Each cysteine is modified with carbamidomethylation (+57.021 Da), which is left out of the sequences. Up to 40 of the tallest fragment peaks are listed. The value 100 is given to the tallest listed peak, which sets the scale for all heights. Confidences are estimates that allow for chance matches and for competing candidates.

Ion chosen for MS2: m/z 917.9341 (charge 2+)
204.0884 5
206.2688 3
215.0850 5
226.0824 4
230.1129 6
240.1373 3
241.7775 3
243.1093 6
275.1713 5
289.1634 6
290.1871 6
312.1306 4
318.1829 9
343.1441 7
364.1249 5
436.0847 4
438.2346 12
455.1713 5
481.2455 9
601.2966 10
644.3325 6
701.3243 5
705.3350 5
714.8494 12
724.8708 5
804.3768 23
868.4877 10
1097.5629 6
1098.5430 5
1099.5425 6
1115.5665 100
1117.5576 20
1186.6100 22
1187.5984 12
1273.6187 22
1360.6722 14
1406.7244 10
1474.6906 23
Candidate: MTQNSSAPTICNQLNR, probability 90%
Modifications: only the fixed ones | Chemical formula: C72H123N25O27S2 | Matched intensity: 59% | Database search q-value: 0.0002 | Neutral mass: 1833.854 Da | Order taken from the database: M1-Q3, P8-I10, C11-L14, N15-R16
Interpreted peaks: y(2)+ = 289.1634, y(6)+ = 804.3768, y(9)+ = 1115.5665, y(10)+ = 1186.6100, y(11)+ = 1273.6187, y(12)+ = 1360.6722, y(13)+ = 1474.6906, y(9)-H2O+ = 1097.5629, y(9)-NH3+ = 1098.5430, b(2)-H2O+ = 215.0850, b(3)-H2O+ = 343.1441, internal-TQ = 230.1129, internal-QN = 243.1093, y(9)-NH3+ isotope = 1099.5425

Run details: Source organism: Galleria mellonella. Recorded for this sample: material: saliva; time: larva; medium: beeswax. The protease here was trypsin. Instrument = Q Exactive HF.